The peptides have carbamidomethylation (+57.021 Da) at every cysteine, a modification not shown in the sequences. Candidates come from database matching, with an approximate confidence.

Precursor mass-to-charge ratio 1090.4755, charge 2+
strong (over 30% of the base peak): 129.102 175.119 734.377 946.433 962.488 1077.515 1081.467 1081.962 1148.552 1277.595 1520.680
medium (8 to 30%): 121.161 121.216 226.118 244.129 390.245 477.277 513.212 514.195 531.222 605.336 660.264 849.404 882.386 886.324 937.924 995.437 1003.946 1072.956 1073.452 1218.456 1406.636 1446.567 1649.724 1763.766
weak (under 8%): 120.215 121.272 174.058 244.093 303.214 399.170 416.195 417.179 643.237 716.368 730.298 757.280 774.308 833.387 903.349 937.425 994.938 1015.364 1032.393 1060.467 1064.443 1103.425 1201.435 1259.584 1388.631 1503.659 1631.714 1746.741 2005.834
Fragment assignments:
174.06: b1+
175.12: y1+
244.09: int(NE)
244.13: int(DK)
303.21: y2+
390.25: y3+
399.17: b3-H2O+
417.18: b3+
477.28: y4+
513.21: b4-H2O+
514.20: b4-NH3+
531.22: b4+
605.34: y5+
643.24: b5-NH3+
660.26: b5+
716.37: y6-H2O+
734.38: y6+
757.28: b6-NH3+
774.31: b6+
849.40: y7+
882.39: y15++
886.32: b7-NH3+
903.35: b7+
937.43: y16-H2O++
937.92: y16-NH3++
946.43: y16++
962.49: y8+
994.94: y17-H2O++
995.44: y17-NH3++
1003.95: y17++
1015.36: b8-NH3+
1032.39: b8+
1077.52: y9+
1081.47: p-H2O++
1081.96: p-NH3++
1103.43: b9+
1148.55: y10+
1201.44: b10-NH3+
1218.46: b10+
1259.58: y11-H2O+
1277.60: y11+
1388.63: y12-H2O+
1406.64: y12+
1446.57: b12+
1503.66: y13-NH3+
1520.68: y13+
1631.71: y14-H2O+
1649.72: y14+
1746.74: y15-NH3+
1763.77: y15+
2005.83: b17+
Call: (+42.01)-MDKNENEEADLDEQSSKR (prob. 99%)
Mods: acetylation on the N-terminus
Chemical formula: C85H138N26O39S
Cleavages seen: 17 of 17
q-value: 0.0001
From protein: Protein phosphatase 1 regulatory subunit 12B (PPP1R12B, O60237)
Location: 775-792
Residues the ladder does not order: none

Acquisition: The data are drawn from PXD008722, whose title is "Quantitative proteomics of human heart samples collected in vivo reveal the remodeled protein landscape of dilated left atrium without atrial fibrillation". Source organism: Homo sapiens. Experimental condition: material: right atrium biopsy; clinical group: mitral valve regurgitation; fraction: 5. Proteins were cut into peptides with trypsin. Data were collected with HCD fragmentation on Q Exactive.